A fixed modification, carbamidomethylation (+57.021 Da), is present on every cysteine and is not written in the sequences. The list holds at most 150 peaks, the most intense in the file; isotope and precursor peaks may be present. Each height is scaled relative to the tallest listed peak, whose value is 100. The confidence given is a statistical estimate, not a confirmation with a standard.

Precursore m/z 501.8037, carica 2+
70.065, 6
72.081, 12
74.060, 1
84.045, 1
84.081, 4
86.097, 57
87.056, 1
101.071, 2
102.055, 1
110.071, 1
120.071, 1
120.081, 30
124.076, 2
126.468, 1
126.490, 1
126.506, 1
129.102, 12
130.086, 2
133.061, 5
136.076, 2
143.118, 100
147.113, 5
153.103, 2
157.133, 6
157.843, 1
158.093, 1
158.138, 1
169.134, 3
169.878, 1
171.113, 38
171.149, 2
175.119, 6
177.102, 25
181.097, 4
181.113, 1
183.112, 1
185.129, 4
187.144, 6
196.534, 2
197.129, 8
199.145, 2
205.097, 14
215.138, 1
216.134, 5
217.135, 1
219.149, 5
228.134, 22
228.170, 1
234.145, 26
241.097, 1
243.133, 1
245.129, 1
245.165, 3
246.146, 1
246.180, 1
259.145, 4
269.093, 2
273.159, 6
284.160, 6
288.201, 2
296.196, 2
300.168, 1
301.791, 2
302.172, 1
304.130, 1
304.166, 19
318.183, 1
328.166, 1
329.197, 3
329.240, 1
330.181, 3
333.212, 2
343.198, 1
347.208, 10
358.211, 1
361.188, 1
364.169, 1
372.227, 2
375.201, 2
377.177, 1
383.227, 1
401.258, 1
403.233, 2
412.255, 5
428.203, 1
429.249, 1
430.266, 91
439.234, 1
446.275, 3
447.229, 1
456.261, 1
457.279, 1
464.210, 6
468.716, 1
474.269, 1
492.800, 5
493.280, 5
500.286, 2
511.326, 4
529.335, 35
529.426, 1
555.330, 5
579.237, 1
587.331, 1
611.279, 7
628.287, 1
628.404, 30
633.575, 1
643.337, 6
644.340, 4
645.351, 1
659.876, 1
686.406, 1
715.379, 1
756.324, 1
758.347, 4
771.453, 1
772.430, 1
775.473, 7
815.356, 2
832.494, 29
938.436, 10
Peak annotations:
70.065: imm. P
72.081: imm. V
84.081: imm. K-NH3
86.097: imm. L/I
120.081: imm. F
129.102: y1-H2O
130.086: y1-NH3
143.118: a2
147.113: y1
153.103: b2-H2O
169.134: VP-CO internal
171.113: b2
171.149: VV-CO internal
177.102: GF-CO internal
197.129: VP internal
199.145: VV internal
205.097: GF internal
216.134: y2-H2O
228.134: b3
234.145: y2
284.160: PVS internal
296.196: VVP internal
304.166: GFV internal
318.183: LGF internal
333.212: y3
347.208: a4
375.201: b4
383.227: VPVS internal
403.233: GFVV internal
412.255: y4-H2O
430.266: y4
446.275: a5
456.261: b5-H2O
474.269: b5
492.800: p-H2O++
511.326: y5-H2O
529.335: y5
555.330: b6-H2O
628.404: y6
775.473: y7
832.494: y8
Sequence: GLGFVVPVSK
Match confidence: almost certain
Molecular formula: C48H79N11O12; Precursor mass error: +1.9 ppm; Intensity explained: 80%; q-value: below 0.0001; Source protein: U4/U6 snRNA-associated-splicing factor PRP24 (SMACR_05857, A0A8S8ZFR6); Location: 1083-1092; Order taken from the database: G1-L2

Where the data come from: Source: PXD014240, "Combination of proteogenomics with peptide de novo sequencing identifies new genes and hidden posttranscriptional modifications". The sample was obtained from Sordaria macrospora. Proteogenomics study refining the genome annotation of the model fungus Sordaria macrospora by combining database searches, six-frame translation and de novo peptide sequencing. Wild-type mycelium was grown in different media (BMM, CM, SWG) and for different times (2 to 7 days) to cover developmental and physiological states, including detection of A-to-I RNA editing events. Sample conditions: strain: R19027 (wild type); genotype: wild type; genome: PRJNA391581; material: mycelium; time: 7 days; medium: BMM liquid medium; method: trypsin digestion, pH 8. Protein cleavage by trypsin.